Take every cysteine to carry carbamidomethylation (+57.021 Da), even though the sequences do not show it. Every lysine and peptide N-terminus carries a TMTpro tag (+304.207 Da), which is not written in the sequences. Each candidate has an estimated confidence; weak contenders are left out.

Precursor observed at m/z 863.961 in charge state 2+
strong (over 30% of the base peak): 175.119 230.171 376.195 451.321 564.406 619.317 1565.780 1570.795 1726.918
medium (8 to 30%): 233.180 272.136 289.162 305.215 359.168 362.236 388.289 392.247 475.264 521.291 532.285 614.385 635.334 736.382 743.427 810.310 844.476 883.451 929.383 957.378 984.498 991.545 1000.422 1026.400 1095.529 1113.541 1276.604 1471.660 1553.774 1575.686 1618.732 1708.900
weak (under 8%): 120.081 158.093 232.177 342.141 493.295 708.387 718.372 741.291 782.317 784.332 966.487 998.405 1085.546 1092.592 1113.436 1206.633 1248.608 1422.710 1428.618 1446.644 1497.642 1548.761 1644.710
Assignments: 120.08 -> imm(F), 305.22 -> tag ion, 392.25 -> b1, 451.32 -> y1, 493.30 -> a2, 521.29 -> b2, 614.39 -> y2, 635.33 -> b3, 708.39 -> a4, 718.37 -> b4-H2O, 736.38 -> b4, 743.43 -> y3, 844.48 -> y4, 883.45 -> b5, 966.49 -> b6-H2O, 984.50 -> b6, 991.55 -> y5, 1085.55 -> a7, 1092.59 -> y6, 1095.53 -> b7-H2O, 1113.54 -> b7, 1206.63 -> y7, 1248.61 -> a8, 1276.60 -> b8, 1726.92 -> precursor
Candidates:
1) SENTFTEYK: 99%
Monoisotopic mass: 1725.9071 Da | Share of listed intensity explained: 39% | Termini: one end was not made by the enzyme

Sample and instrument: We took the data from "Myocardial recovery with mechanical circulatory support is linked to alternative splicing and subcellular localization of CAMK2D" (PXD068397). The sample was taken from Homo sapiens. The digest was prepared with trypsin. Mass spectrometer used: Q Exactive HF-X. The peak lists were processed by MaxQuant, which moves fragments of known charge to their 1+ m/z.